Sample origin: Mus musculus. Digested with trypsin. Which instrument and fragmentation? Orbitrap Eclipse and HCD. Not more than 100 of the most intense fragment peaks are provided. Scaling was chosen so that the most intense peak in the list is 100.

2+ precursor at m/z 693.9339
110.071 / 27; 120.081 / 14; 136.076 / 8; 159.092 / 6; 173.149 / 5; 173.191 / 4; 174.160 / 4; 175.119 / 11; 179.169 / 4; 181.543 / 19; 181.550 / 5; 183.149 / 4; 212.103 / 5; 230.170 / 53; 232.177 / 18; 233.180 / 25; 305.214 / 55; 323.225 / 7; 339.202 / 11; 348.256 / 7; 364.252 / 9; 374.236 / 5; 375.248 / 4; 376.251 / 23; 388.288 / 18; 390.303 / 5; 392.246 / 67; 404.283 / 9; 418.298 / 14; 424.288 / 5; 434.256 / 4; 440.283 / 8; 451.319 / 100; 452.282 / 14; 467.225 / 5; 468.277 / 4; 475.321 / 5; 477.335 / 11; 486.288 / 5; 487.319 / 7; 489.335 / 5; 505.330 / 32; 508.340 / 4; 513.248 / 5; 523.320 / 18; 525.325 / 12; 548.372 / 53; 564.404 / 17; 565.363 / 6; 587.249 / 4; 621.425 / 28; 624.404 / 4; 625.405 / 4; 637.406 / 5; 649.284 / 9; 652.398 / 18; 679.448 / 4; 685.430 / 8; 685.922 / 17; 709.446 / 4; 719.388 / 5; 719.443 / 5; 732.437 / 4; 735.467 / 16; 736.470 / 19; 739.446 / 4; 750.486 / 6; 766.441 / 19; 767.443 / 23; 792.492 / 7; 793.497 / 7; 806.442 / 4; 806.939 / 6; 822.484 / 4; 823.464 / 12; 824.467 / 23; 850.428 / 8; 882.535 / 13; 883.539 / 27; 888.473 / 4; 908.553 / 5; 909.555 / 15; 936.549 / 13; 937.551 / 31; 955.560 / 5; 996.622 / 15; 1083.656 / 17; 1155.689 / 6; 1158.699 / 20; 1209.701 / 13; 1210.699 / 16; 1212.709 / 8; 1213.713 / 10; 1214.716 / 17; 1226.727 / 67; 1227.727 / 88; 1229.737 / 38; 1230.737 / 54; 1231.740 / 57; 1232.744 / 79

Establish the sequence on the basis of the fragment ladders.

The precursor at m/z 693.9339, charge 2+, has a neutral mass of 1385.853 Da.

The y ions, taken from the C-terminus, build up from water plus a proton (19.018):
y1 451.319: +432.301 = K(+304.21)
y2 564.404: +113.085 = L/I
y3 621.425: +57.021 = G
y4 735.467: +114.042 = N
y5 882.535: +147.068 = F
MH+ - last y ion: 504.33 = a gap that may be L/I + S, or T + V, after taking off the terminal +304.21 (this step gives no order)

We read the b series from the N-terminus, starting from a proton (1.007):
b1 392.246: +391.239 = S with the terminal +304.21
b2 505.330: +113.084 = L/I
b3 652.398: +147.068 = F
b4 766.441: +114.043 = N
b5 823.464: +57.023 = G
b6 936.549: +113.085 = L/I
End of the b ladder to MH+ - H2O: 432.30 = K(+304.21)

The matched peptide is [TMTpro]-SIFNGLK[TMTpro], calculated mass 1385.853 Da. The ladders do not distinguish L from I.

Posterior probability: 99%
Fragment matches:
mz,ion
451.319,y1
392.246,b1
305.214,intact tag
505.330,b2
621.425,y3
766.441,b4
652.398,b3
564.404,y2
735.467,y4
120.081,imm(F)
882.535,y5
936.549,b6
823.464,b5
477.335,a2
364.252,a1
487.319,b2-H2O
908.553,a6
806.442,b5-NH3
624.404,a3